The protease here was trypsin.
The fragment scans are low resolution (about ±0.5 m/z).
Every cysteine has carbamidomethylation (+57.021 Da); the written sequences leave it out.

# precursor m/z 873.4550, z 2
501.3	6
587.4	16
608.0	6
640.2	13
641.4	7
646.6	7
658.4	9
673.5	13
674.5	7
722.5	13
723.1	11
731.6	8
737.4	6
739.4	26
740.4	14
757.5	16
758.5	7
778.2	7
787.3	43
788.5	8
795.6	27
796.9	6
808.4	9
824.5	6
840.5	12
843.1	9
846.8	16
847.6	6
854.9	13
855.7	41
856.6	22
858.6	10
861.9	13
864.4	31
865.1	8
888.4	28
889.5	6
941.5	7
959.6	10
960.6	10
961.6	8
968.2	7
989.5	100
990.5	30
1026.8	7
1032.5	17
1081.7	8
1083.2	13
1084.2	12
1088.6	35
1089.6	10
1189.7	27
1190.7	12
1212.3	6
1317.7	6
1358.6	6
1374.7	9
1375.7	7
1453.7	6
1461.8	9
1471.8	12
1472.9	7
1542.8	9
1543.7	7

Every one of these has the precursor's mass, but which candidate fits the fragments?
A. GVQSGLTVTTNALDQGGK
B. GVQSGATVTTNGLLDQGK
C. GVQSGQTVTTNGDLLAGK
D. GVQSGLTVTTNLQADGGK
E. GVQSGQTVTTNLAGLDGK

C
Totals of matched b and y ions: 7 for A, 7 for B, 19 for C, 7 for D and 16 for E.

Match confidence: very high, 99%
Annotated peaks:
501.3 y5
640.2 b7-18
658.4 b7
673.5 y7
674.5 y7 13C
722.5 y15-18^2+
731.6 y15^2+
739.4 b8-18
757.5 b8
758.5 b8 13C
787.3 y8
795.6 y16^2+
840.5 b9-18
858.6 b9
864.4 precursor-18^2+
888.4 y9
889.5 y9 13C
941.5 b10-18
959.6 b10
989.5 y10
990.5 y10 13C
1088.6 y11
1089.6 y11 13C
1189.7 y12
1190.7 y12 13C
1317.7 y13
1358.6 b14
1374.7 y14
1375.7 y14 13C
1453.7 b15-18
1461.8 y15
1471.8 b15
1472.9 b15 13C
1542.8 b16
1543.7 b16 13C